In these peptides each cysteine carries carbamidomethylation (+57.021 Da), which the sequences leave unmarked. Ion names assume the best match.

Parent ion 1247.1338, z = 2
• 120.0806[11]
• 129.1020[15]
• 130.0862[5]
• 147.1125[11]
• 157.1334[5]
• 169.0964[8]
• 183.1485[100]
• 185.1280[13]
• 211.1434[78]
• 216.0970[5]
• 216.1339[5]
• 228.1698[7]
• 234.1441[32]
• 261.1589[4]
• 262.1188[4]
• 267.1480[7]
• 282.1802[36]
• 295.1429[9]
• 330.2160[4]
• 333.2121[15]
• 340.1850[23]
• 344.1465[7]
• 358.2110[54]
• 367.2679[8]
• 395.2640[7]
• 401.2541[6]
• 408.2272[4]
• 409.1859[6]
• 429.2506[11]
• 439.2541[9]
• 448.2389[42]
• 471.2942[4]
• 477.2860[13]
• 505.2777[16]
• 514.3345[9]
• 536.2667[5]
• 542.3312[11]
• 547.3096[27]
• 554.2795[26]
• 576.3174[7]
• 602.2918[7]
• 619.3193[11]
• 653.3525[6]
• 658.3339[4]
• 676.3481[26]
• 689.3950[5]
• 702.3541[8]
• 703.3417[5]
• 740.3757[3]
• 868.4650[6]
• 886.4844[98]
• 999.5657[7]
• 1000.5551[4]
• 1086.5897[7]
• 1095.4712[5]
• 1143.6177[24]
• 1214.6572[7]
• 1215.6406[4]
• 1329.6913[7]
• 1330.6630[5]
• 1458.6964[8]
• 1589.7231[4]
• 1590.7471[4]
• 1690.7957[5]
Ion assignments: 120.0806 = imm F; 129.1020 = y1-H2O; 130.0862 = y1-NH3; 147.1125 = y1; 157.1334 = a2; 169.0964 = internal-AP; 183.1485 = internal-PI-CO; 185.1280 = b2; 211.1434 = internal-PI; 216.0970 = internal-NT; 216.1339 = y2-H2O; 234.1441 = y2; 261.1589 = internal-IF; 262.1188 = internal-FN; 267.1480 = internal-FF-CO; 282.1802 = b3; 295.1429 = internal-FF; 333.2121 = y3; 340.1850 = internal-PIE; 344.1465 = internal-EVD; 358.2110 = internal-PIF; 367.2679 = a4; 395.2640 = b4; 408.2272 = internal-IFF; 409.1859 = internal-FFN; 429.2506 = internal-APIF; 439.2541 = internal-PIEV; 448.2389 = y4; 505.2777 = internal-PIFF; 514.3345 = a5; 542.3312 = b5; 547.3096 = y5; 554.2795 = internal-PIEVD; 619.3193 = internal-PIFFN; 653.3525 = internal-PIEVDV; 658.3339 = y6-H2O; 676.3481 = y6; 689.3950 = b6; 886.4844 = y8; 999.5657 = y9; 1086.5897 = y10; 1143.6177 = y11; 1214.6572 = y12; 1329.6913 = y13; 1590.7471 = b15-NH3
Interpretation: IAPIFFNTMEDAGSLPIEVDVSK
Est. probability: 99%
Modified residues: none; Monoisotopic mass: 2492.2509 Da; Error: +0.9 ppm; Matched intensity: 88%; Backbone bonds with an ion: 17 of 22; Precursor neutral mass: 2492.253 Da; Residues whose order the peaks leave open: I1-A2, N7-E10, P16-I17

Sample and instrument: Cleavage enzyme: trypsin. For these measurements the instrument was Q Exactive. Peaks come from MaxQuant's processed lists, in which most multiply charged fragments are given as 1+.